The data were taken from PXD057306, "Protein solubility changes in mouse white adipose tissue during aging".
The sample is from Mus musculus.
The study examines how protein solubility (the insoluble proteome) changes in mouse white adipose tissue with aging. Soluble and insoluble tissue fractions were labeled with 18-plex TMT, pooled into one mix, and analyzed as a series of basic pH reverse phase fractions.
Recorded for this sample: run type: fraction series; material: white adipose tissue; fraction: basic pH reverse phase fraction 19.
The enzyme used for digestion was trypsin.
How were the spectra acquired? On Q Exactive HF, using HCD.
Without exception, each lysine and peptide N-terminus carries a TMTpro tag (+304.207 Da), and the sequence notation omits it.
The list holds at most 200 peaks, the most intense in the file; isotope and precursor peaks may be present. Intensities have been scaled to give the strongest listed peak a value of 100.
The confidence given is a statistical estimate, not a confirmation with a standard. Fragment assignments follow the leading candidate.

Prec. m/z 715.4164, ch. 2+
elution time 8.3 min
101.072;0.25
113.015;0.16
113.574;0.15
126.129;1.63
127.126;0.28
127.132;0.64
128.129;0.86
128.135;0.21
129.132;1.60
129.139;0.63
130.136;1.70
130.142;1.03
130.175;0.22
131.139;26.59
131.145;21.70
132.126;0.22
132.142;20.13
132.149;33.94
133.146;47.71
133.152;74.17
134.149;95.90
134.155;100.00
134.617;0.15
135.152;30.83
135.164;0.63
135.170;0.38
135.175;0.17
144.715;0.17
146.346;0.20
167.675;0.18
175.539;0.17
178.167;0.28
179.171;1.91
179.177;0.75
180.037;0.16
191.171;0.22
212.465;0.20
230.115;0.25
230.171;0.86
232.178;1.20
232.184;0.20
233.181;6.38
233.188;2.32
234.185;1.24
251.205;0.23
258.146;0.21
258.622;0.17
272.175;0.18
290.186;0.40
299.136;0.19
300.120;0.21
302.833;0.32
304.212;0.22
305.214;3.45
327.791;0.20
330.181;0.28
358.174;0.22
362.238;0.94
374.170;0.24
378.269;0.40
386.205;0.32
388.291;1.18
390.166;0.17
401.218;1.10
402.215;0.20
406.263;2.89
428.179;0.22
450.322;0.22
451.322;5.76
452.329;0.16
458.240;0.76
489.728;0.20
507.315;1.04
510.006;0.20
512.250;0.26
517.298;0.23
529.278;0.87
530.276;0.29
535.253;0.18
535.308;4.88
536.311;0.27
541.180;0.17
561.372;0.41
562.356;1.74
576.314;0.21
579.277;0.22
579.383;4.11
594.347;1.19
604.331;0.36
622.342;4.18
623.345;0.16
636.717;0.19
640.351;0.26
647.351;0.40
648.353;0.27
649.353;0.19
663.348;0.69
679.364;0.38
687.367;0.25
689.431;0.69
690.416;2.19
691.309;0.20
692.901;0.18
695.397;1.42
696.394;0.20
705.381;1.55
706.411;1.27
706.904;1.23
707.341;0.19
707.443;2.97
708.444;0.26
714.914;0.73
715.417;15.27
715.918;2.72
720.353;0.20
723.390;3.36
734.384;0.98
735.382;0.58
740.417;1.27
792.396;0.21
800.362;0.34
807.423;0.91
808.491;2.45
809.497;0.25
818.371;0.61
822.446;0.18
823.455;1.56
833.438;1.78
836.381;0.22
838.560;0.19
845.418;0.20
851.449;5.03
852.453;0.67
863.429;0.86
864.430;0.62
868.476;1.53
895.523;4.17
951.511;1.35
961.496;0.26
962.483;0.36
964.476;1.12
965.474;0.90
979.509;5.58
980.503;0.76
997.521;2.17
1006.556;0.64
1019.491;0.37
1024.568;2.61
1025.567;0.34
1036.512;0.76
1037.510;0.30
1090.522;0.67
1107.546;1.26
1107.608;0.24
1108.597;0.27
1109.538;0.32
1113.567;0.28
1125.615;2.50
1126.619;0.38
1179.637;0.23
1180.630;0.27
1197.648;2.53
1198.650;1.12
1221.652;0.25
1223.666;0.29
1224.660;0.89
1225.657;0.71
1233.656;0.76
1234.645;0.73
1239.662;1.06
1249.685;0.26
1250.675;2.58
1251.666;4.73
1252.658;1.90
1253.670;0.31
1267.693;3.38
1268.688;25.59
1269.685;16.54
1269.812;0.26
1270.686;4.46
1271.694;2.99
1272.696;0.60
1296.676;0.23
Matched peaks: 451.322: y1 +K, 579.383: y2 +Q, 707.443: y3 +Q, 808.491: y4 +T, 895.523: y5 +S, 1024.568: y6 +E, 406.263: b1 +T, 535.308: b2 +E, 622.342: b3 +S, 723.390: b4 +T, 851.449: b5 +Q, 979.509: b6 +Q, 561.372: y2-H2O, 562.356: y2-NH3, 689.431: y3-H2O, 690.416: y3-NH3, 1006.556: y6-H2O, 517.298: b2-H2O, 604.331: b3-H2O, 705.381: b4-H2O, 833.438: b5-H2O, 961.496: b6-H2O, 962.483: b6-NH3, 378.269: a1, 507.315: a2, 594.347: a3, 695.397: a4, 823.455: a5, 951.511: a6, 706.411: p-H2O++, 715.417: p++, 230.115: int TQ, 358.174: int TQQ, 101.072: immonium Q, 305.214: intact tag, 126.129: reporter ion, 127.126: reporter ion, 127.132: reporter ion, 128.129: reporter ion, 128.135: reporter ion, 129.132: reporter ion, 129.139: reporter ion, 130.136: reporter ion, 130.142: reporter ion, 131.139: reporter ion, 131.145: reporter ion, 132.142: reporter ion, 132.149: reporter ion, 133.146: reporter ion, 133.152: reporter ion, 134.149: reporter ion, 134.155: reporter ion, 135.152: reporter ion, 135.164: reporter ion, 452.329: y1 iso1, 536.311: b2 iso1, 623.345: b3 iso1, 696.394: a4 iso1, 708.444: y3 iso1, 715.918: p++ iso1, 809.497: y4 iso1, 852.453: b5 iso1, 1025.567: y6 iso1
Interpretation: TESTQQK
Probability correct: 0.99
PTMs: only the fixed ones
Formula: C48[13C]14H106N12[15N]4O21
Monoisotopic mass: 1428.8070 Da
Precursor mass error: +7.9 ppm
Explained intensity: 81%
Taxon: Mus musculus
Precursor neutral mass: 1428.818 Da
Stretches of unproven order: none